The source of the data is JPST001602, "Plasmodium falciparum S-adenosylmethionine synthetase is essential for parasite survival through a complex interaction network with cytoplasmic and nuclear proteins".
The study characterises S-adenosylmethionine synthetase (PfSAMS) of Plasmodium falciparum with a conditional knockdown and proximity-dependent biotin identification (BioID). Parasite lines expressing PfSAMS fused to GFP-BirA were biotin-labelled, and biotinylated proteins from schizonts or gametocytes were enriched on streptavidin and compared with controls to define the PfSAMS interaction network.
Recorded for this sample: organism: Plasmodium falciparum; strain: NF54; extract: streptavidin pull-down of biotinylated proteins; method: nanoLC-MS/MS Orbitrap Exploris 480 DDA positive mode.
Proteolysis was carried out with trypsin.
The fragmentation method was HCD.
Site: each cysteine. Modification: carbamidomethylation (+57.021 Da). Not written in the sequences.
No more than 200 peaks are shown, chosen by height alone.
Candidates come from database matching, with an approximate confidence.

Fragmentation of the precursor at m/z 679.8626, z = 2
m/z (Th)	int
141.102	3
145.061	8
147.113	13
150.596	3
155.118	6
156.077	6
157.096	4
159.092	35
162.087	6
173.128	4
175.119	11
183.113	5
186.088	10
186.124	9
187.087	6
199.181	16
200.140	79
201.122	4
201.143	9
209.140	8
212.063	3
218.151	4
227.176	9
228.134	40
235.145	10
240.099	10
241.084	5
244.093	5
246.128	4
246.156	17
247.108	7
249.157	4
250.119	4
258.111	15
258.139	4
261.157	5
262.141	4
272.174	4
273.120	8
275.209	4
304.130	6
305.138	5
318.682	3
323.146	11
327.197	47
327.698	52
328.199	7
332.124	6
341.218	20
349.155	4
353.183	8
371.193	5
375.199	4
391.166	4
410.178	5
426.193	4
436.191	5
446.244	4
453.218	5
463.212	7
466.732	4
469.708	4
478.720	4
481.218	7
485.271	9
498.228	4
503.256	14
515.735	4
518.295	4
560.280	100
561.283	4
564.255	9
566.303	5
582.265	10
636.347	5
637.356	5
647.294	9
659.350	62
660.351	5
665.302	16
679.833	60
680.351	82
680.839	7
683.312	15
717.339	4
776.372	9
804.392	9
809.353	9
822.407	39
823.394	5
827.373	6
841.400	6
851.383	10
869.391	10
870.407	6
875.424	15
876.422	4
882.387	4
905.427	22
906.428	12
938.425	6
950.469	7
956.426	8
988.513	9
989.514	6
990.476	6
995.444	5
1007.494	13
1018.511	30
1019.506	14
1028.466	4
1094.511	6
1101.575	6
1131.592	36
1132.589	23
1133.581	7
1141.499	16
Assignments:
  147.11 y1+
  275.21 y2+
  518.30 y4+
  776.37 y6+
  905.43 y7+
  453.22 y7++
  1018.51 y8+
  1131.59 y9+
  566.30 y9++
  228.13 b2+
  341.22 b3+
  200.14 a2+
  201.14 a2+ isotope
  906.43 y7+ isotope
  1019.51 y8+ isotope
  1132.59 y9+ isotope
Leading candidate: NILLEEENEKK, 0.99
Modifications: none
Matched intensity: 23%
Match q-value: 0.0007